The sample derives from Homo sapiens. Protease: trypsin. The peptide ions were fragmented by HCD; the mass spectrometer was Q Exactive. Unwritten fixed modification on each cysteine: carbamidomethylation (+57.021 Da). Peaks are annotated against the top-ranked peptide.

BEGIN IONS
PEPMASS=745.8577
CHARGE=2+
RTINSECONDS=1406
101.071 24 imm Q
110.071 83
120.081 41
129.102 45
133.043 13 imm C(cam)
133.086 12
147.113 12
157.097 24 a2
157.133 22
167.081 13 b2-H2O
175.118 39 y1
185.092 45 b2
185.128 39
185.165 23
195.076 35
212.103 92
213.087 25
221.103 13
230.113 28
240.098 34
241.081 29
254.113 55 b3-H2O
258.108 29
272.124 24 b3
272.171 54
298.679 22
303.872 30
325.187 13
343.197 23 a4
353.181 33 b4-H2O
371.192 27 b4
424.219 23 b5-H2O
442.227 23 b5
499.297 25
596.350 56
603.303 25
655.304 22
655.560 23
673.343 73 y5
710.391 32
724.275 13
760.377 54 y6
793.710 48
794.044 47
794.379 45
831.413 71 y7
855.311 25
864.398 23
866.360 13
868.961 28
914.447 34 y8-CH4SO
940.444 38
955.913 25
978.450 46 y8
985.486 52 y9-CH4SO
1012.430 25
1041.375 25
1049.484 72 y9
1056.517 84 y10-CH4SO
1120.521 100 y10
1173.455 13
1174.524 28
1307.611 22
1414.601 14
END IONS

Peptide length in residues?
The peptide is 14 residues long.

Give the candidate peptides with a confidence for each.
SPSVAAM(ox)ASPQLCR (high, 99%)

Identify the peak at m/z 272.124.
At m/z 272.124 the ion is b3, which denotes the first 3 residues (SPS), charge 1+.